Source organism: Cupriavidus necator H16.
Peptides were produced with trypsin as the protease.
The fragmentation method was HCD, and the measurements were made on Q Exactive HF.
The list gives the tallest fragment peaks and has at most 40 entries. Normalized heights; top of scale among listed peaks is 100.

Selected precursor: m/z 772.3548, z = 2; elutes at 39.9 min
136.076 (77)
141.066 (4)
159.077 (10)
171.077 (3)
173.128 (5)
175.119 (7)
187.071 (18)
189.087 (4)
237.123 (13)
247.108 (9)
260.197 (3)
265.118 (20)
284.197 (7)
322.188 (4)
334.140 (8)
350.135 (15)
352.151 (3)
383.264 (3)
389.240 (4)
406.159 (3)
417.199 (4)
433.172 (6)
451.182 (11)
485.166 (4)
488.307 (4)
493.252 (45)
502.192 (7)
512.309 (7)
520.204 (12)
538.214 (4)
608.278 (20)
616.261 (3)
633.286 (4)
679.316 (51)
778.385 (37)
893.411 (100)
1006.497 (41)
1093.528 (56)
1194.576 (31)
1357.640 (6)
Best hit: GEYTSIDVADGNFR
Assignment confidence: 0.99
PTMs: none
Elemental formula: C66H98N18O25
Precursor mass error: -0.0 ppm
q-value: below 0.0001
Protein: Dienelactone hydrolase family protein (H16_A2215, Q0K9K9)
Location: 2-15
Measured neutral mass: 1542.695 Da
Identified fragments:
ion	m/z
immonium Y	136.076
a(2)	159.077
internal TS-H2O	171.077
y(1)	175.119
b(2)	187.071
internal TS	189.087
internal YT-CO	237.123
internal YT-H2O	247.108
internal YT	265.118
y(2)	322.188
internal YTS-H2O	334.140
b(3)	350.135
internal YTS	352.151
internal TSID	417.199
b(4)-H2O	433.172
b(4)	451.182
y(4)	493.252
b(5)-H2O	520.204
b(5)	538.214
y(5)	608.278
b(6)-H2O	633.286
y(6)	679.316
y(7)	778.385
y(8)	893.411
y(9)	1006.497
y(10)	1093.528
y(11)	1194.576
y(12)	1357.640